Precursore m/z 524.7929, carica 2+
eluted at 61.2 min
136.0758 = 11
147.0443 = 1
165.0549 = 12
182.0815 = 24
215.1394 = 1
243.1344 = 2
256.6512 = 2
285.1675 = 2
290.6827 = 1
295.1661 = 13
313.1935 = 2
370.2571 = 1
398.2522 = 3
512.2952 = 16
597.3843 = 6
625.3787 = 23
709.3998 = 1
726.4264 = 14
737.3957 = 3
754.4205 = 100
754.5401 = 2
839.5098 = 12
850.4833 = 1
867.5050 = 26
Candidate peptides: {"RQINLELY": "99%"}
PTMs: none
Elemental formula: C47H77N13O14
Error: -0.0 ppm
Neutral mass: 1047.571 Da
Specificity: one end was not made by the enzyme
Order taken from the database: R1-Q2
Peak assignments: 754.4205 [b6]; 867.5050 [b7]; 182.0815 [y1]; 625.3787 [b5]; 512.2952 [b4]; 726.4264 [a6]; 295.1661 [y2]; 839.5098 [a7]; 136.0758 [immonium Y]; 597.3843 [a5]; 737.3957 [b6-NH3]; 398.2522 [b3]; 256.6512 [b4++]; 243.1344 [int LE]; 313.1935 [b5++]; 285.1675 [b2]; 215.1394 [int LE-CO]; 370.2571 [a3]; 850.4833 [b7-NH3]

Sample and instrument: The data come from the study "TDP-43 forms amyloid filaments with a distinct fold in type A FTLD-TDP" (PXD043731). The sample under study is from Homo sapiens. The enzyme used for digestion was chymotrypsin. Mass spectrometer Orbitrap Eclipse, fragmentation HCD.